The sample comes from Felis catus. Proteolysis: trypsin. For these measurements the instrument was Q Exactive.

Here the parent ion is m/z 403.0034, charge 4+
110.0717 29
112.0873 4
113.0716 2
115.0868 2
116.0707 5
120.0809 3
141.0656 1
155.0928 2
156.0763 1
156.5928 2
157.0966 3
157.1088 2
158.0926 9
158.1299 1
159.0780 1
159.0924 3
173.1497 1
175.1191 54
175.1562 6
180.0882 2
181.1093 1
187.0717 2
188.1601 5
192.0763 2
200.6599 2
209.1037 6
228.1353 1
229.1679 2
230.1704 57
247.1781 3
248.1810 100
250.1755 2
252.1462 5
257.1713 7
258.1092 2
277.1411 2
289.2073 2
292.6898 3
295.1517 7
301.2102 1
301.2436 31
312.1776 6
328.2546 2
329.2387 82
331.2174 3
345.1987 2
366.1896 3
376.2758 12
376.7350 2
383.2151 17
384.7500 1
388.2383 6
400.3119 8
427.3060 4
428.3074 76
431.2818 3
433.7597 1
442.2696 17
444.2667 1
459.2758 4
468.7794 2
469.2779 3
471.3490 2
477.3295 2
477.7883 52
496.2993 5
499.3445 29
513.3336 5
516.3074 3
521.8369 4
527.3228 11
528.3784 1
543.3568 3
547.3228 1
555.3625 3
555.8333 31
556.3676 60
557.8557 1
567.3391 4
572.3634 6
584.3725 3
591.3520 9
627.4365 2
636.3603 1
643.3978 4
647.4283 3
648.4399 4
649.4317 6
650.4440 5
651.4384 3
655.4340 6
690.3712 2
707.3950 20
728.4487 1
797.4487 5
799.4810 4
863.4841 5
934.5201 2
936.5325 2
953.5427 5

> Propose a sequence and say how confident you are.
(tmt)-VVAGVAN(deam)ALAHK(tmt)
Probability correct: 0.99

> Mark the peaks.
376.2758  y1
513.3336  y2
257.1713  y2 2+
584.3725  y3
292.6898  y3 2+
384.7500  y5 2+
555.8333  y9 2+
591.3520  y10 2+
329.2387  b1
428.3074  b2
499.3445  b3
556.3676  b4
655.4340  b5
301.2436  a1
400.3119  a2
471.3490  a3
627.4365  a5
157.0966  internal GV
159.0780  internal AN(deam)-CO
181.1093  internal AH-CO
187.0717  internal AN(deam)
209.1037  internal AH
228.1353  internal VAG
258.1092  internal AN(deam)A
110.0717  H immonium
230.1704  tag ion

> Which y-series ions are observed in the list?
y1, y2, y3, y5, y9 and y10.

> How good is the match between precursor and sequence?
Theoretical m/z = 403.0014, thus error = +5.0 ppm.

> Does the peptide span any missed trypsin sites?
None.

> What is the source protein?
Hemoglobin subunit beta-A/B (HBB, P07412), residues 133 to 144 (not unique: other genes encoding it, 1).